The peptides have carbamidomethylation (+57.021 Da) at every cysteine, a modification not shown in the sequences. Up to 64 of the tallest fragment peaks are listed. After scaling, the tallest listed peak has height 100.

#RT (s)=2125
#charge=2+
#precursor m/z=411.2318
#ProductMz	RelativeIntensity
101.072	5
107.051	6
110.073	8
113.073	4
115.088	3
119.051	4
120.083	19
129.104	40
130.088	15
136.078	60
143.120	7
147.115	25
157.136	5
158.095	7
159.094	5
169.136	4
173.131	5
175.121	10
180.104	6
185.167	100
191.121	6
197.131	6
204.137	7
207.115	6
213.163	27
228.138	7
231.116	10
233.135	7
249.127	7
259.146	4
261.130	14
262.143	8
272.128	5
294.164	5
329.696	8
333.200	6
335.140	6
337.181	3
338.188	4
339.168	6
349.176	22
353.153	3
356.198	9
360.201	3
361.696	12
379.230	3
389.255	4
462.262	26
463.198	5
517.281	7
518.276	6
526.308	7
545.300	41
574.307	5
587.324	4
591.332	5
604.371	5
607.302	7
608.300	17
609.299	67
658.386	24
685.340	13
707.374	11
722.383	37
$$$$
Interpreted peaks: 147.115 y1 +K, 262.143 y2 +D, 349.176 y3 +S, 462.262 y4 +L, 609.299 y5 +M(ox), 722.383 y6 +L, 361.696 y6 2+, 213.163 b2 +VL, 360.201 b3 +M(ox), 129.104 y1-H2O, 130.088 y1-NH3, 545.300 y5-CH4SO, 658.386 y6-CH4SO, 329.696 y6-CH4SO 2+, 185.167 a2, 379.230 p-CH4SO 2+, 233.135 int LM(ox)-CO, 261.130 int LM(ox)
Rank 1: VLM(ox)LSDK
How sure: 99%
Modifications: oxidation on M3 | Calculated monoisotopic mass: 820.4364 Da | Explained intensity: 57% | Bond coverage: 6 of 6 | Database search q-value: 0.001

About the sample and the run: Experimental condition: material: bacterial cells; medium: meat simulation medium; time: exponential growth phase. Proteins were digested with trypsin. The measurements used Q Exactive HF-X as the mass spectrometer and HCD for fragmentation.